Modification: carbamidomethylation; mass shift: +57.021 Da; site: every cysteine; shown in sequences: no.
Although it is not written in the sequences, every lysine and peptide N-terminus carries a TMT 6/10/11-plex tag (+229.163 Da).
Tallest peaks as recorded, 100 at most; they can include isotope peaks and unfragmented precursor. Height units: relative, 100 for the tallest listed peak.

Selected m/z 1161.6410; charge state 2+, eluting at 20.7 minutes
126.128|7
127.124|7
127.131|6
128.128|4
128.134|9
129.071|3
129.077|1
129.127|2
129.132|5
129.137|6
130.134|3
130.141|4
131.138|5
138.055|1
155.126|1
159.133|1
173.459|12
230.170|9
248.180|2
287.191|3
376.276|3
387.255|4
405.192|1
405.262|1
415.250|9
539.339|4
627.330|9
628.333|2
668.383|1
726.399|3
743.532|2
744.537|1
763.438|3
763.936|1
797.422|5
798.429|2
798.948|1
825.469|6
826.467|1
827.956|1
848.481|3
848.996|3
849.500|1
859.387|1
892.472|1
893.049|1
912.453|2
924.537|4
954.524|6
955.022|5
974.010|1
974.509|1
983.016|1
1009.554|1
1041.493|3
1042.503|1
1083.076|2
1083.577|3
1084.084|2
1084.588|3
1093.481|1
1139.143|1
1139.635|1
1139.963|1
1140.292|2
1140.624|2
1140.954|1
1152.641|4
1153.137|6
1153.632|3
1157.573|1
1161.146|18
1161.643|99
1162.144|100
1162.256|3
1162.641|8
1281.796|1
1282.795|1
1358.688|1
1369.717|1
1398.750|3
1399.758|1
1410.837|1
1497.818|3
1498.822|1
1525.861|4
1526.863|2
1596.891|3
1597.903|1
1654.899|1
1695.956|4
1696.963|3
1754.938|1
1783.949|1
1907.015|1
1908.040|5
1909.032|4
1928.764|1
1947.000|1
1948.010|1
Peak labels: 376.276 y1+ +K, 539.339 y2+ +Y, 668.383 y3+ +E, 797.422 y4+ +E, 912.453 y5+ +D, 1041.493 y6+ +E, 1398.750 y7+ +K, 1497.818 y8+ +V, 1596.891 y9+ +V, 798.948 y9++, 1695.956 y10+ +V, 848.481 y10++, 1908.040 y12+ +PD, 954.524 y12++, 287.191 b1+ +G, 415.250 b2+ +Q, 627.330 b4+ +PD, 726.399 b5+ +V, 825.469 b6+ +V, 924.537 b7+ +V, 1281.796 b8+ +K, 1410.837 b9+ +E, 1525.861 b10+ +D, 763.438 b10++, 1654.899 b11+ +E, 827.956 b11++, 1783.949 b12+ +E, 892.472 b12++, 1947.000 b13+ +Y, 974.010 b13++, 1009.554 y13-H2O++, 387.255 a2+, 1152.641 prec-H2O++, 1161.643 prec++, 230.170 intact tag, 126.128 tag reporter, 127.124 tag reporter, 127.131 tag reporter, 128.128 tag reporter, 128.134 tag reporter, 129.127 tag reporter, 129.132 tag reporter, 129.137 tag reporter, 130.134 tag reporter, 130.141 tag reporter, 131.138 tag reporter, 628.333 b4+ isotope, 763.936 b10++ isotope, 798.429 y4+ isotope, 826.467 b6+ isotope, 955.022 y12++ isotope, 974.509 b13++ isotope, 1042.503 y6+ isotope, 1153.137 prec-H2O++ isotope, 1153.632 prec-H2O++ 2nd isotope, 1162.144 prec++ isotope, 1162.641 prec++ 2nd isotope, 1282.795 b8+ isotope, 1399.758 y7+ isotope, 1498.822 y8+ isotope, 1526.863 b10+ isotope, 1597.903 y9+ isotope, 1696.963 y10+ isotope, 1909.032 y12+ isotope, 1948.010 b13+ isotope
Match: GQPDVVVKEDEEYK
Confidence: 99%
Modified residues: only the fixed ones | Calculated monoisotopic mass: 2321.2723 Da | Backbone bonds with an ion: 12 of 13 | Protein: Acetyl-CoA acetyltransferase, mitochondrial (ACAT1, P24752) | Observed mass: 2321.267 Da

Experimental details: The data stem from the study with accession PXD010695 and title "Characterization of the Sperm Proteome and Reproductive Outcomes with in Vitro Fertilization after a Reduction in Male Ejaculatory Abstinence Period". Organism(s): Homo sapiens. The sample: material: sperm from semen; clinical group: normal. The digesting enzyme was trypsin. Instrument and fragmentation method: Orbitrap Fusion, HCD.